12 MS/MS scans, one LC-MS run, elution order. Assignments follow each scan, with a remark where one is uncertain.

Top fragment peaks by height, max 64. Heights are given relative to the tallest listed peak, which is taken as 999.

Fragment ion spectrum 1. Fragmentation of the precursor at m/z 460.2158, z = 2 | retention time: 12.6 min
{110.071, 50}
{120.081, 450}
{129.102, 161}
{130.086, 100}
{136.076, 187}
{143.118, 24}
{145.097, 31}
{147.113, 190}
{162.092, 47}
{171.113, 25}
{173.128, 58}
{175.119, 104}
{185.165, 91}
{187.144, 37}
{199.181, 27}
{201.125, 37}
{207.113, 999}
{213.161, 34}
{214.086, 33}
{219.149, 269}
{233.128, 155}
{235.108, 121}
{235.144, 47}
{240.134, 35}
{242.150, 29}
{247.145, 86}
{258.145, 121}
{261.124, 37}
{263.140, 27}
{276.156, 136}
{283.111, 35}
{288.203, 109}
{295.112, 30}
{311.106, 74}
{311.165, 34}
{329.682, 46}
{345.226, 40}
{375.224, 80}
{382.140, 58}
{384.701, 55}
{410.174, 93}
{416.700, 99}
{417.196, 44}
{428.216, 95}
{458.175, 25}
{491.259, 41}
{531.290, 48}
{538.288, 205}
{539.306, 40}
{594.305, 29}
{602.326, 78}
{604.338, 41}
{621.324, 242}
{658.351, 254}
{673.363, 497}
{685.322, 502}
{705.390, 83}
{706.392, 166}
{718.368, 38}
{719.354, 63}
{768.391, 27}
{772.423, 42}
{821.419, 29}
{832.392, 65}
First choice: SFM(ox)YVEK [0.95]
Ion assignments:
  147.113 y1 +K
  276.156 y2 +E
  375.224 y3 +V
  538.288 y4 +Y
  685.322 y5 +M(ox)
  832.392 y6 +F
  416.700 y6 2+
  235.108 b2 +SF
  382.140 b3 +M(ox)
  129.102 y1-H2O
  130.086 y1-NH3
  258.145 y2-H2O
  621.324 y5-CH4SO
  768.391 y6-CH4SO
  384.701 y6-CH4SO 2+
  207.113 a2
  428.216 precursor-CH4SO 2+
  235.144 int(YV-CO)
  263.140 int(YV)
  283.111 int(M(ox)Y-CO)
  295.112 int(FM(ox))
  311.106 int(M(ox)Y)
  410.174 int(M(ox)YV)
  458.175 int(FM(ox)Y)
  120.081 imm. F
  136.076 imm. Y

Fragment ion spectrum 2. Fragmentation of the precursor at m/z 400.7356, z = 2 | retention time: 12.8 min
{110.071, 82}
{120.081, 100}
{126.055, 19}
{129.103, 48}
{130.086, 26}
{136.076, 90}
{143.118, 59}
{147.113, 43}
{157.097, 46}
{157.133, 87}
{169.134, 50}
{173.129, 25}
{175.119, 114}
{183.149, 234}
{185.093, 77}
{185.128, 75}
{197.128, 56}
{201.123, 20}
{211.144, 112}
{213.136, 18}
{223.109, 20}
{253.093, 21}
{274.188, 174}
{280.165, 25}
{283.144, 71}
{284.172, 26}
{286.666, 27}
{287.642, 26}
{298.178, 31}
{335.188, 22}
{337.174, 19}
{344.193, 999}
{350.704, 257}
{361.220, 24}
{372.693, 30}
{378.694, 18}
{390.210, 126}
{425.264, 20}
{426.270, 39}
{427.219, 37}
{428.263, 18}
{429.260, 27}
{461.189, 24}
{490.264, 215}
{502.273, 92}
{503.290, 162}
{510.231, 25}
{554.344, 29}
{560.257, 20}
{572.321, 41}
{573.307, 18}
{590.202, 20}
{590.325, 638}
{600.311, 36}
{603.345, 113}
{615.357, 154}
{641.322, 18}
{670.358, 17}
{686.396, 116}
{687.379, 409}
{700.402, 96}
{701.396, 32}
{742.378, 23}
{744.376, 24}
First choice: LPSISQR [0.85]
Ion assignments:
  175.119 y1 +R
  390.210 y3 +SQ
  503.290 y4 +I
  590.325 y5 +S
  687.379 y6 +P
  344.193 y6 2+
  211.144 b2 +LP
  298.178 b3 +S
  572.321 y5-H2O
  670.358 y6-NH3
  335.188 y6-H2O 2+
  280.165 b3-H2O
  183.149 a2
  157.097 int(PS-CO)
  173.129 int(SI-CO)
  185.093 int(PS)
  201.123 int(SI)

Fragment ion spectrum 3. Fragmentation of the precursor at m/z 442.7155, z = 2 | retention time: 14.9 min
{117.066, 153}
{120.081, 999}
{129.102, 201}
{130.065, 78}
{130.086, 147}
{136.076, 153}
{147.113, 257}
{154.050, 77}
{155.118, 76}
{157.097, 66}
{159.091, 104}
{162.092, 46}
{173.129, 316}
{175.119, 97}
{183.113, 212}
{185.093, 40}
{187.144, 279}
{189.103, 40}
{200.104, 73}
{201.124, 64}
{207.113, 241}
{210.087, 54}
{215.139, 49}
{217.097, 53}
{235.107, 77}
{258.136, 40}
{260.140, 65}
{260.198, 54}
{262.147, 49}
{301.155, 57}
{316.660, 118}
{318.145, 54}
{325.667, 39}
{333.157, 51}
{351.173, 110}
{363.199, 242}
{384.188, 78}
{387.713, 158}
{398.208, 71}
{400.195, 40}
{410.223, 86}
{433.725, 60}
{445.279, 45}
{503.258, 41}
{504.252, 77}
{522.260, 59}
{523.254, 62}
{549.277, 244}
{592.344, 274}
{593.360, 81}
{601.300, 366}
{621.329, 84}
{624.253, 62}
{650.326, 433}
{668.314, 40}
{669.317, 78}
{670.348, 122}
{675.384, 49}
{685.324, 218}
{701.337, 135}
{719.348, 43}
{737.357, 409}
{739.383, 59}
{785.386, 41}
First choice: FSTWTSR [0.98]
Ion assignments:
  175.119 y1 +R
  262.147 y2 +S
  363.199 y3 +T
  549.277 y4 +W
  650.326 y5 +T
  325.667 y5 2+
  737.357 y6 +S
  235.107 b2 +FS
  316.660 y5-H2O 2+
  719.348 y6-H2O
  217.097 b2-H2O
  318.145 b3-H2O
  207.113 a2
  120.081 imm. F
  159.091 imm. W

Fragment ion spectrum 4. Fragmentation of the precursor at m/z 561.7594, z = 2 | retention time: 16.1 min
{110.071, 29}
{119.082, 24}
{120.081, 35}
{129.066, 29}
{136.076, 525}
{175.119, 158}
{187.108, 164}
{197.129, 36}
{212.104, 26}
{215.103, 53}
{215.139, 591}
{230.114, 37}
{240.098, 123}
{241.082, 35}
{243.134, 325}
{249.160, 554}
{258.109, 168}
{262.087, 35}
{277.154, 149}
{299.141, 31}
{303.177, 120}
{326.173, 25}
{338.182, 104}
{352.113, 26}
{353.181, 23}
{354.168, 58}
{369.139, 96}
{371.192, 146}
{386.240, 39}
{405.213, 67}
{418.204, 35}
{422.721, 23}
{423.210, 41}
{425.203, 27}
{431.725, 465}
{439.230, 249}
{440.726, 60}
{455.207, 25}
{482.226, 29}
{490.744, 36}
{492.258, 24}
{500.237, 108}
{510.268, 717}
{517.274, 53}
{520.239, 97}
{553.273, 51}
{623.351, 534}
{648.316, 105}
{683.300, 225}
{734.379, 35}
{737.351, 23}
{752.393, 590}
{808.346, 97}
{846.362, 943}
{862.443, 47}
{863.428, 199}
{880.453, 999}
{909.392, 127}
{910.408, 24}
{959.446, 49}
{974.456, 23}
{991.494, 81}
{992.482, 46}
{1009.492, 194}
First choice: YIYYDTER [0.90]
Ion assignments:
  175.119 y1 +R
  405.213 y3 +TE
  520.239 y4 +D
  683.300 y5 +Y
  846.362 y6 +Y
  959.446 y7 +I
  277.154 b2 +YI
  249.160 a2
  136.076 imm. Y
Probable second peptide in the scan: LEQEIATYR, 2+, precursor 561.79. Ions: b2 243.134, y2 338.182, b3 371.192, y3 439.230, b4 500.237, y4 510.268, y5 623.351, y6 752.393, y7 880.453, y8 1009.492

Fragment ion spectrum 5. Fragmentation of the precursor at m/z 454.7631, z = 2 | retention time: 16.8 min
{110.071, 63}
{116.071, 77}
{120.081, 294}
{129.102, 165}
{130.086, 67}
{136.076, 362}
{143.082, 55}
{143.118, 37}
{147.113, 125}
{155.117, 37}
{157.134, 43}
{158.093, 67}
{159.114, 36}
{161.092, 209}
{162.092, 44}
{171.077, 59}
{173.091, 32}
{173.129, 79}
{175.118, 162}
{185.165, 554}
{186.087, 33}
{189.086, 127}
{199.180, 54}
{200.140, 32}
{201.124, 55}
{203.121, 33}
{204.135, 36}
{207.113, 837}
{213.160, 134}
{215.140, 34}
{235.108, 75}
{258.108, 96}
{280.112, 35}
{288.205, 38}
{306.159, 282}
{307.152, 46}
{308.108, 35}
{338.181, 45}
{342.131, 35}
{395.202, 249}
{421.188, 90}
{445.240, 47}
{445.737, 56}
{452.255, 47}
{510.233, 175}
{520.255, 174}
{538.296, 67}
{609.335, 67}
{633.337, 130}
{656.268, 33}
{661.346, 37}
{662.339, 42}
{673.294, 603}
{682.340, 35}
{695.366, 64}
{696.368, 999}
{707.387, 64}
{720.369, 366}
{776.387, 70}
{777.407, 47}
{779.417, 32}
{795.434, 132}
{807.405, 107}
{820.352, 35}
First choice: IVSASYIR [0.90]
Ion assignments:
  175.118 y1 +R
  288.205 y2 +I
  538.296 y4 +SY
  609.335 y5 +A
  696.368 y6 +S
  795.434 y7 +V
  213.160 b2 +IV
  158.093 y1-NH3
  185.165 a2
  136.076 imm. Y

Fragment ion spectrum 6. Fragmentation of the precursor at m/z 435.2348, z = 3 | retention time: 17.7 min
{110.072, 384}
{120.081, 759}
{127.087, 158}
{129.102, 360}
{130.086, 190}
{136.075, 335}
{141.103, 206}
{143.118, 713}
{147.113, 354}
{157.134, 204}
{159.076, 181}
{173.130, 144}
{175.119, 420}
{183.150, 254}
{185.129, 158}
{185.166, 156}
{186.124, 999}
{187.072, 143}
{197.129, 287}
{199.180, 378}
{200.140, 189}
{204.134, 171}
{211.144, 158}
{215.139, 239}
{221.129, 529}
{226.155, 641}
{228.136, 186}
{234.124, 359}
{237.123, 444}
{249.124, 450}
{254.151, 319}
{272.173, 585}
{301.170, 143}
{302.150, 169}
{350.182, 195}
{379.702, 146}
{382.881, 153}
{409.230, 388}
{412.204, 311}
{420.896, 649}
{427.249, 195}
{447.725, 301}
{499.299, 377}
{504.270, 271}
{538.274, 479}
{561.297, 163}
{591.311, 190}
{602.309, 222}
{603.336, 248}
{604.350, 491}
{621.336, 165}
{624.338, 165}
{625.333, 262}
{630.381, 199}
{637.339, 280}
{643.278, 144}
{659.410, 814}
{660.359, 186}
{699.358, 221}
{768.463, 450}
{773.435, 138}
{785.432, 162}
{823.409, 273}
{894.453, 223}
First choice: KGKGQTSPAQSSK [0.35]
Ion assignments:
  147.113 y1 +K
  186.124 b2 +KG
  499.299 b5 +KGQ
  129.102 y1-H2O
  130.086 y1-NH3

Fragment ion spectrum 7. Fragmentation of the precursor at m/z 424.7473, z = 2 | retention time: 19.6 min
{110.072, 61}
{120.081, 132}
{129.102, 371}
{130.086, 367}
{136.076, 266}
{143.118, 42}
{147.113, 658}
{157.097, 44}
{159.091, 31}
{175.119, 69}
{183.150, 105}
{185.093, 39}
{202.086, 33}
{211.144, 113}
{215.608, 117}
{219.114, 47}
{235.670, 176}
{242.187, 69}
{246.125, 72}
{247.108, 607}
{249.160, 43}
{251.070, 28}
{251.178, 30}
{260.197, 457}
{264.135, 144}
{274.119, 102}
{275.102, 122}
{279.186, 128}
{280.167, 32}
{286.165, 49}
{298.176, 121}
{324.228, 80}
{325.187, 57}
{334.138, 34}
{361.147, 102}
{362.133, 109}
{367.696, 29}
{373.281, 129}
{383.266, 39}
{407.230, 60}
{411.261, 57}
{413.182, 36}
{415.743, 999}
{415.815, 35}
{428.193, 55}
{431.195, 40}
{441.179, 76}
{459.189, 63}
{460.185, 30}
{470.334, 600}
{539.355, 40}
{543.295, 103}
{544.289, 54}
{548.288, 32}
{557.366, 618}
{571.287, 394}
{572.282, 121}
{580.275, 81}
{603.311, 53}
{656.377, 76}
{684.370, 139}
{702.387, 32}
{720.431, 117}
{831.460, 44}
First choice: QYSPLLK [0.98]
Ion assignments:
  147.113 y1 +K
  260.197 y2 +L
  373.281 y3 +L
  470.334 y4 +P
  235.670 y4 2+
  557.366 y5 +S
  279.186 y5 2+
  720.431 y6 +Y
  702.387 b6
  129.102 y1-H2O
  130.086 y1-NH3
  242.187 y2-H2O
  539.355 y5-H2O
  274.119 b2-H2O
  275.102 b2-NH3
  361.147 b3-H2O
  362.133 b3-NH3
  459.189 b4-NH3
  571.287 b5-H2O
  684.370 b6-H2O
  264.135 a2
  415.743 precursor-H2O 2+
  157.097 int(SP-CO)
  183.150 int(PL-CO)
  185.093 int(SP)
  211.144 int(PL)
  280.167 int(SPL-H2O)
  298.176 int(SPL)
  324.228 int(PLL)
  411.261 int(SPLL)
  136.076 imm. Y

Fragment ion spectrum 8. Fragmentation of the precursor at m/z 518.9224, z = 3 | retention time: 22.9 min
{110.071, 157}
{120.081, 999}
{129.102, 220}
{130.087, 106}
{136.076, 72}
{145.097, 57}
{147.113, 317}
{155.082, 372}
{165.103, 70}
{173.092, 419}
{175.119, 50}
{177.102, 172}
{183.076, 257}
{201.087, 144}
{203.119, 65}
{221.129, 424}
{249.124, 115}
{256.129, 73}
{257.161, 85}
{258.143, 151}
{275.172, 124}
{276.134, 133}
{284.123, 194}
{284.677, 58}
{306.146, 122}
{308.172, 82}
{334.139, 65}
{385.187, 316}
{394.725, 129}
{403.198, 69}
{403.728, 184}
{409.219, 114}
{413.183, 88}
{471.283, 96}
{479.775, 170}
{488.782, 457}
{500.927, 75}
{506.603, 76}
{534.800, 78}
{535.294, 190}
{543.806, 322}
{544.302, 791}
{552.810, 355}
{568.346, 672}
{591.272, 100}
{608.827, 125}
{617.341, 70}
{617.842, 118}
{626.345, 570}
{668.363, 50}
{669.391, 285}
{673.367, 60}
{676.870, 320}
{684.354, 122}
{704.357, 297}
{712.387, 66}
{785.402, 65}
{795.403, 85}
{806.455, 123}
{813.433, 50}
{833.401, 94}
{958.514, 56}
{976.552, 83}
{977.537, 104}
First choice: not identified

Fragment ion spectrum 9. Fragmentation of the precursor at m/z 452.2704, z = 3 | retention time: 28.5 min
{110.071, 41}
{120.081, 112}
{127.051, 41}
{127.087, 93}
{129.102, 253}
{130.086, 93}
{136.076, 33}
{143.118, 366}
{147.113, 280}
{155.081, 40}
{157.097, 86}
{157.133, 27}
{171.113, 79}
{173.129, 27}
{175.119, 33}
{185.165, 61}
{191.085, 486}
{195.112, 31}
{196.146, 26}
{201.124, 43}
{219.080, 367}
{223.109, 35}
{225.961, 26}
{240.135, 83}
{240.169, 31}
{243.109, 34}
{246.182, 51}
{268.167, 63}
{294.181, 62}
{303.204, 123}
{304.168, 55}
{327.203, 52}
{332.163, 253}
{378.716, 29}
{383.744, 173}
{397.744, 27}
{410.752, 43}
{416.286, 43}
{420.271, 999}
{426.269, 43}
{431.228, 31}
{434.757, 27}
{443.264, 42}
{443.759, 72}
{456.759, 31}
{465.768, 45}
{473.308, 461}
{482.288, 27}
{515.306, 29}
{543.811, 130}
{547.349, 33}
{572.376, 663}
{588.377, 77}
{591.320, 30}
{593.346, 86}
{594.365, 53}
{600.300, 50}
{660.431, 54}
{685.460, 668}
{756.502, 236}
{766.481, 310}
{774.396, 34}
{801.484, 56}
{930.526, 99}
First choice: no confident match
Some peaks fit a peptide that may have been co-isolated: M(ox)ALVGLGVK, 2+, precursor 452.27. Ions: y1 147.113, b2 219.080, y2 246.182, y3 303.204, b3 332.163, y4 416.286, y5 473.308, y6 572.376, y7 685.460, y8 756.502

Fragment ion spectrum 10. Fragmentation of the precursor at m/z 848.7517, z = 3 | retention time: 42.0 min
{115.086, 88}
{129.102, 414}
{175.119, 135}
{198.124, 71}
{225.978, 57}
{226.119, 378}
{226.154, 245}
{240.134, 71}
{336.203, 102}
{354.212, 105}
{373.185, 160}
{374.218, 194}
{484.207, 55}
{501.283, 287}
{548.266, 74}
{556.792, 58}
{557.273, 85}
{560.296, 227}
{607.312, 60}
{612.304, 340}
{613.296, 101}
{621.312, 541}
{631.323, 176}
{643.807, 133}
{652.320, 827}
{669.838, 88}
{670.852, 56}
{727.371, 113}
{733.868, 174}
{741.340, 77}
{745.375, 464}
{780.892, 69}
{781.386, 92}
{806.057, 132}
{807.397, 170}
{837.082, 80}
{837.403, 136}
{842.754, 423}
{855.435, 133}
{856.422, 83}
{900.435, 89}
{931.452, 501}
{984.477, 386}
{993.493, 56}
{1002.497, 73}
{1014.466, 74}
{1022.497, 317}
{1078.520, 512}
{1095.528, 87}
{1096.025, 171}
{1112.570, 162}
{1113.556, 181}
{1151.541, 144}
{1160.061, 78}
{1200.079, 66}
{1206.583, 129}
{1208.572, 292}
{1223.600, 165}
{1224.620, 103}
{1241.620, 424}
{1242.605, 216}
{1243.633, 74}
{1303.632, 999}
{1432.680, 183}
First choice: not identified

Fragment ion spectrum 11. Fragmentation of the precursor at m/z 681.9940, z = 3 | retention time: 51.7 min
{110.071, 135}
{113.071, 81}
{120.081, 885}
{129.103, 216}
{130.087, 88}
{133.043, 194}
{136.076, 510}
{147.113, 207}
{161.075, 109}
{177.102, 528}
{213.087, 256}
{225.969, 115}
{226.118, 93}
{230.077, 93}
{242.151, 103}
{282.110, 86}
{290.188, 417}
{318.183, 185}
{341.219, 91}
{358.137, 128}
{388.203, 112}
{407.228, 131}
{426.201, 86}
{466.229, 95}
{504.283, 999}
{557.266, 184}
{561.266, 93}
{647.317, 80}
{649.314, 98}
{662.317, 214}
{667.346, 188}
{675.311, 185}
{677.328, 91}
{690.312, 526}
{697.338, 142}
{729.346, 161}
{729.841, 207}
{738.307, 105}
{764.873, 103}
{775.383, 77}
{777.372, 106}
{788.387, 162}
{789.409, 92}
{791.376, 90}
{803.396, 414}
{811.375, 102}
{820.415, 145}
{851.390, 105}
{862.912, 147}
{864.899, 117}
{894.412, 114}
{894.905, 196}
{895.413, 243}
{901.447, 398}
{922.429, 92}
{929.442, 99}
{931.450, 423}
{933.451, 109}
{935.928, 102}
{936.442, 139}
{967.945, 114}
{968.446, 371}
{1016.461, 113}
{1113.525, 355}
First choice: no peptide assigned

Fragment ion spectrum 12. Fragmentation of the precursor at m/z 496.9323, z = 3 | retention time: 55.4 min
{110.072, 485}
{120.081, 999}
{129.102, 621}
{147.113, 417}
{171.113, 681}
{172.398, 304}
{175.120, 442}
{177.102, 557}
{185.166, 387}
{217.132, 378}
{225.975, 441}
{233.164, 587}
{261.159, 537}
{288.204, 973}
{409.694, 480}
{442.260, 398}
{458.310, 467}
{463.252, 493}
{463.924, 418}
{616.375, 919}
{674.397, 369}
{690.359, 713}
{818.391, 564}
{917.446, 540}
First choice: no reliable match

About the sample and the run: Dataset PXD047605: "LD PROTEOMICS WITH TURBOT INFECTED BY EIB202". The sample was sourced from Scophthalmus maximus. Turbot were injected intraperitoneally with PBS, live Edwardsiella piscicida EIB202, or inactivated EIB202 to test how immune stimulation changes the liver lipid droplet proteome. Liver lipid droplets were isolated 48 hours after injection and analysed by label-free quantitative proteomics. Sample conditions: material: liver lipid droplets; time: 48 hours post-injection; treatment: PBS injection (control). Peptides were generated by digestion with trypsin. Acquisition details: instrument Q Exactive HF, fragmentation HCD.